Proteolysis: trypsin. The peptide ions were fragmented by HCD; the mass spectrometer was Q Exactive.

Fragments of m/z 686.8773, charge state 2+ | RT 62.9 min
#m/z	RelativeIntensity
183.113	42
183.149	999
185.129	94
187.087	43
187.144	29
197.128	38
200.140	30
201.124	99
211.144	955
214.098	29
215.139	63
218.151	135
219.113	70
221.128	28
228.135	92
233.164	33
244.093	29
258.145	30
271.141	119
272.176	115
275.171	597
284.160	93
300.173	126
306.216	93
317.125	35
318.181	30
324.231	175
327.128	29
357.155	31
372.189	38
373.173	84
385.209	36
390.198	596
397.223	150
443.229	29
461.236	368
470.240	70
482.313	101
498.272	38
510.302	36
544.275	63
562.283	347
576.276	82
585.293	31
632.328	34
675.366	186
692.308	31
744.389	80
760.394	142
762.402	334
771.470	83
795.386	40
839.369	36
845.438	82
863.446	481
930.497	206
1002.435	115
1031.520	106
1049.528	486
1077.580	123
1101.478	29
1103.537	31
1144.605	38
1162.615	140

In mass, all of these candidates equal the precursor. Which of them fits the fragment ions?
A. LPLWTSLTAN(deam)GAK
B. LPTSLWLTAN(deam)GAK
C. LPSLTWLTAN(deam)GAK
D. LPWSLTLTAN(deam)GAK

A; LPLWTSLTAN(deam)GAK. Match counts for b and y ions: 13 for A, 8 for B, 8 for C and 9 for D.

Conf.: 99%
Explained peaks:
218.151  y2 +AK
275.171  y3 +G
390.198  y4 +N(deam)
461.236  y5 +A
562.283  y6 +T
675.366  y7 +L
762.402  y8 +S
863.446  y9 +T
1049.528  y10 +W
1162.615  y11 +L
211.144  b2 +LP
324.231  b3 +L
510.302  b4 +W
200.140  y2-H2O
201.124  y2-NH3
258.145  y3-NH3
372.189  y4-H2O
373.173  y4-NH3
544.275  y6-H2O
744.389  y8-H2O
845.438  y9-H2O
1031.520  y10-H2O
1144.605  y11-H2O
306.216  b3-H2O
183.149  a2
482.313  a4
187.144  int(LT-CO)
197.128  int(LT-H2O)
215.139  int(LT)
244.093  int(AN(deam)G)
272.176  int(LW-CO)
300.173  int(LW)
397.223  int(PLW)
498.272  int(PLWT)